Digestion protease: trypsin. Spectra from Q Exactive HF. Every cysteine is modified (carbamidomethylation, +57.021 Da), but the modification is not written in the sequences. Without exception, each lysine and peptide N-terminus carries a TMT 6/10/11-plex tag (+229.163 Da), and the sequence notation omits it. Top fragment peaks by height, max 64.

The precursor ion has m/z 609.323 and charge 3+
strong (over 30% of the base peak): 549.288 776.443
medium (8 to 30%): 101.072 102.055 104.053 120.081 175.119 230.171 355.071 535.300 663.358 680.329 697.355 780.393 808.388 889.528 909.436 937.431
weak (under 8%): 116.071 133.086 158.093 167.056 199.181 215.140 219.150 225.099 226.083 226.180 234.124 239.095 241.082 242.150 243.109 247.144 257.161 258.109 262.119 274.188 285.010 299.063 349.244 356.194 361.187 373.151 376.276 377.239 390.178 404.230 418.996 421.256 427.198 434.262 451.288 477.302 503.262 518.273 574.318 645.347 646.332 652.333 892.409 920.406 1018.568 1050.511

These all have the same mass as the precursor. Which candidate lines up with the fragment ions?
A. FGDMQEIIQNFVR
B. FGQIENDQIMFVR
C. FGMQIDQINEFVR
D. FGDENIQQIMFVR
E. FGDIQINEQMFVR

Answer: A
b and y ions matched: 15 for A, 5 for B, 5 for C, 6 for D and 6 for E.

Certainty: very strong
Assigned peaks:
mz,ion
549.288,b3
776.443,y6
808.388,b5
937.431,b6
680.329,b4
175.119,y1
663.358,y5
104.053,Imm-M
230.171,whole tag
535.300,y4
889.528,y7
909.436,a6
101.072,Imm-Q
120.081,Imm-F
102.055,Imm-E
780.393,a5
646.332,y5-NH3
243.109,internal QN
242.150,internal IQ
377.239,b1
257.161,y2-NH3
421.256,y3
390.178,internal QNF
434.262,b2
274.188,y2
1018.568,y8
262.119,internal NF
518.273,y4-NH3
234.124,internal NF-CO
356.194,internal IQN
158.093,y1-NH3
652.333,a4
349.244,a1
258.109,internal QE
920.406,b6-NH3
404.230,y3-NH3
219.150,internal FV-CO
361.187,internal NFV
247.144,internal FV
503.262,internal IQNF
1050.511,b7